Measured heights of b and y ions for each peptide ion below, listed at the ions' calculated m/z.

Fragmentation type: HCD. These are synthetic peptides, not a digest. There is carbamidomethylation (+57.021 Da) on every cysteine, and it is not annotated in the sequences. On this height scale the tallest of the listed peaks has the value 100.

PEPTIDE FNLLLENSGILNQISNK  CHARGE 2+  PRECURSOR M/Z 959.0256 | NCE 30
-----
    pic 1542.849 / 9.0 y14
    pic 1429.765 / 32.0 y13
    pic 1316.680 / 35.0 y12
    pic 1187.638 / 32.0 y11
    pic 1073.595 / 21.0 y10
    pic 986.563 / 25.0 y9
    pic 931.488 / 4.0 b8
    pic 929.541 / 7.0 y8
    pic 844.456 / 2.0 b7
    pic 816.457 / 29.0 y7
    pic 730.413 / 5.0 b6
    pic 703.373 / 29.0 y6
    pic 601.371 / 8.0 b5
    pic 589.330 / 13.0 y5
    pic 488.287 / 29.0 b4
    pic 461.272 / 16.0 y4
    pic 375.203 / 100.0 b3
    pic 348.188 / 42.0 y3
    pic 262.119 / 88.0 b2
    pic 261.156 / 9.0 y2
    pic 147.113 / 7.0 y1
-----

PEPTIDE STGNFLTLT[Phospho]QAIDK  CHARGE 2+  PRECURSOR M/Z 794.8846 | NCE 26
-----
    pic 1229.618 / 32.0 y10
    pic 1082.549 / 63.0 y9
    pic 969.465 / 100.0 y8
    pic 868.418 / 24.0 y7
    pic 834.436 / 10.0 b8
    pic 755.333 / 23.0 y6
    pic 620.304 / 18.0 b6
    pic 615.312 / 11.0 y10²⁺
    pic 574.320 / 12.0 y5
    pic 507.220 / 23.0 b5
    pic 446.261 / 15.0 y4
    pic 375.224 / 13.0 y3
    pic 360.151 / 23.0 b4
    pic 262.140 / 26.0 y2
    pic 189.087 / 11.0 b2
    pic 147.113 / 18.0 y1
-----

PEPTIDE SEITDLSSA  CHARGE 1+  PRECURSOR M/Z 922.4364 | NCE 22
-----
    pic 833.389 / 23.0 b8
    pic 746.357 / 71.0 b7
    pic 706.362 / 11.0 y7
    pic 659.325 / 100.0 b6
    pic 593.278 / 20.0 y6
    pic 546.241 / 56.0 b5
    pic 492.230 / 8.0 y5
    pic 431.214 / 9.0 b4
    pic 377.203 / 4.0 y4
    pic 330.166 / 19.0 b3
    pic 264.119 / 3.0 y3
    pic 217.082 / 4.0 b2
-----

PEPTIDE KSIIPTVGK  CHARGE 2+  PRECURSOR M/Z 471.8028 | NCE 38
-----
    pic 814.503 / 10.0 y8
    pic 796.493 / 2.0 b8
    pic 727.471 / 4.0 y7
    pic 640.403 / 4.0 b6
    pic 614.387 / 14.0 y6
    pic 501.303 / 100.0 y5
    pic 442.302 / 11.0 b4
    pic 404.250 / 12.0 y4
    pic 329.218 / 7.0 b3
    pic 303.203 / 33.0 y3
    pic 270.181 / 4.0 b5²⁺
    pic 216.134 / 6.0 b2
    pic 204.134 / 40.0 y2
    pic 147.113 / 21.0 y1
-----

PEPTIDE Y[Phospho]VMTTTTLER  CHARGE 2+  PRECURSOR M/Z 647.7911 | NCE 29
-----
    pic 1051.545 / 2.0 y9
    pic 952.477 / 100.0 y8
    pic 821.436 / 88.0 y7
    pic 720.389 / 56.0 y6
    pic 619.341 / 25.0 y5
    pic 575.194 / 6.0 b4
    pic 518.293 / 12.0 y4
    pic 476.742 / 2.0 y8²⁺
    pic 474.146 / 9.0 b3
    pic 417.246 / 6.0 y3
    pic 343.105 / 62.0 b2
    pic 304.162 / 5.0 y2
    pic 175.119 / 10.0 y1
-----

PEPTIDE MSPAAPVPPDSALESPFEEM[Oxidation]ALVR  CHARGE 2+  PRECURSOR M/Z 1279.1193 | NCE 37
-----
    pic 1903.911 / 16.7 y17
    pic 1823.852 / 4.2 b18
    pic 1806.858 / 6.2 y16
    pic 1709.805 / 4.2 y15
    pic 1594.778 / 12.5 y14
    pic 1507.746 / 6.2 y13
    pic 1436.709 / 12.5 y12
    pic 1323.625 / 22.9 y11
    pic 1194.582 / 43.8 y10
    pic 1107.550 / 47.9 y9
    pic 1010.498 / 4.2 y8
    pic 952.459 / 100.0 y17²⁺
    pic 903.933 / 6.2 y16²⁺
    pic 863.429 / 10.4 y7
    pic 734.387 / 12.5 y6
    pic 654.328 / 16.7 b7
    pic 605.344 / 12.5 y5
    pic 555.260 / 27.1 b6
    pic 458.309 / 25.0 y4
    pic 458.207 / 56.2 b5
    pic 387.170 / 56.2 b4
    pic 316.133 / 39.6 b3
    pic 274.187 / 12.5 y2
    pic 219.080 / 29.2 b2
    pic 175.119 / 52.1 y1
-----

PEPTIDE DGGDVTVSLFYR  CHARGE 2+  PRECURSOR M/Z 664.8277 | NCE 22
-----
    pic 1156.600 / 2.0 y10
    pic 1099.578 / 5.0 y9
    pic 984.551 / 21.0 y8
    pic 885.483 / 100.0 y7
    pic 784.435 / 35.0 y6
    pic 731.321 / 3.0 b8
    pic 685.367 / 55.0 y5
    pic 644.289 / 7.0 b7
    pic 598.335 / 10.0 y4
    pic 545.220 / 16.0 b6
    pic 485.251 / 16.0 y3
    pic 444.173 / 33.0 b5
    pic 345.104 / 44.0 b4
    pic 338.182 / 10.0 y2
    pic 230.077 / 6.0 b3
    pic 175.119 / 5.0 y1
    pic 173.056 / 3.0 b2
-----